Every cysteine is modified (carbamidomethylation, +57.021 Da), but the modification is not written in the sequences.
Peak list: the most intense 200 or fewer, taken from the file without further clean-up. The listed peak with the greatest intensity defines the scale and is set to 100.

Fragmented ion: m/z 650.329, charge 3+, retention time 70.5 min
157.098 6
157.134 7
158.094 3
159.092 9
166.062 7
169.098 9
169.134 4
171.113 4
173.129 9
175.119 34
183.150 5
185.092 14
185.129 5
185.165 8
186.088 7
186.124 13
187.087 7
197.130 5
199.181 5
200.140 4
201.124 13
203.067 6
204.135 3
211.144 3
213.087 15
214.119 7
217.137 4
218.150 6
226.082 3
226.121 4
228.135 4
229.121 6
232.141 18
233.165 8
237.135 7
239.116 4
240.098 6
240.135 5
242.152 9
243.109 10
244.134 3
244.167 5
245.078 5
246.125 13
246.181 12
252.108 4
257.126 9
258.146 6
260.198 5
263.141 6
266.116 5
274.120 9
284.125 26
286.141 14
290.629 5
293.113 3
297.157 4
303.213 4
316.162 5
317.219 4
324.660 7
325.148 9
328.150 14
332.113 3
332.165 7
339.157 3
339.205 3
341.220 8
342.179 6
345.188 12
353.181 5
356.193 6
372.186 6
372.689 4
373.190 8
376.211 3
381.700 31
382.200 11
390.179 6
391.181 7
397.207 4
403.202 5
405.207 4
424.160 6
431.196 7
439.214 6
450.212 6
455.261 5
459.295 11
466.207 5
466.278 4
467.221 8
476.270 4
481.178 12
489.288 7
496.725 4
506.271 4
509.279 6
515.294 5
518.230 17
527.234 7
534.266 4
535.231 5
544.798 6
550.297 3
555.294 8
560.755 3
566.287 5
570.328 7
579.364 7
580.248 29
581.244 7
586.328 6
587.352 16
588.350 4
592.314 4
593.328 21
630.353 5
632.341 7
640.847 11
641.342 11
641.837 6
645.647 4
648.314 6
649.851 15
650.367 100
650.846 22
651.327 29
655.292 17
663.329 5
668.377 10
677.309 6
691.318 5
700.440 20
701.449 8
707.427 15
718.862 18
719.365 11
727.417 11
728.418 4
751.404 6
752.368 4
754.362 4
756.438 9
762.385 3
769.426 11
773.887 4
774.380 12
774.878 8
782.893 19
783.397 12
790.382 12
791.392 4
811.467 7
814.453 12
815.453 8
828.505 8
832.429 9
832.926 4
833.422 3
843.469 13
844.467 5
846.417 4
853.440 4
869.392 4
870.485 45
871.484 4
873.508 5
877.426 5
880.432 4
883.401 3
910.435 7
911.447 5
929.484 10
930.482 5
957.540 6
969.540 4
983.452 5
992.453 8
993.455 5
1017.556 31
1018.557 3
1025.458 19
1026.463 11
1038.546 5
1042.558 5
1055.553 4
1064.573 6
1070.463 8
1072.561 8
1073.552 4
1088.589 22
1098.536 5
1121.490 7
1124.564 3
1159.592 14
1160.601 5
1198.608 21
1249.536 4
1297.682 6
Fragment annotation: 157.098 is b2, 173.129 is y3^2, 244.134 is a3, 246.181 is y2, 290.629 is b6^2, 339.157 is b7^2, 439.214 is b9^2, 459.295 is y4, 466.207 is b5, 496.725 is b10^2, 570.328 is y5-17, 580.248 is b6, 587.352 is y5, 588.350 is y5 M+1, 677.309 is b7, 700.440 is y6, 701.449 is y6 M+1, 790.382 is b8, 811.467 is y7-17, 828.505 is y7, 877.426 is b9, 957.540 is y8, 992.453 is b10, 993.455 is b10 M+1, 1055.553 is y9-17, 1072.561 is y9, 1121.490 is b11, 1159.592 is y10, 1160.601 is y10 M+1, 1249.536 is b12
Top hit: VGDGHNPLSDEQLQNVVK
P(correct): 99%
Calculated monoisotopic mass: 1947.9650 Da
Explained intensity: 14%
Bond coverage: 13 of 17
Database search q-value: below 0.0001
Species: Bombyx mori
Observed mass: 1947.965 Da

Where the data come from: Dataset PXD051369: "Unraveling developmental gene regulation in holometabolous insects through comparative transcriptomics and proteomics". The sample was taken from Bombyx mori. Sample details: material: whole animal; time: pupa, day 3 post-pupation; stage: pupa. Protease for the digest: trypsin. Instrument: Orbitrap Exploris 480; fragmentation: HCD.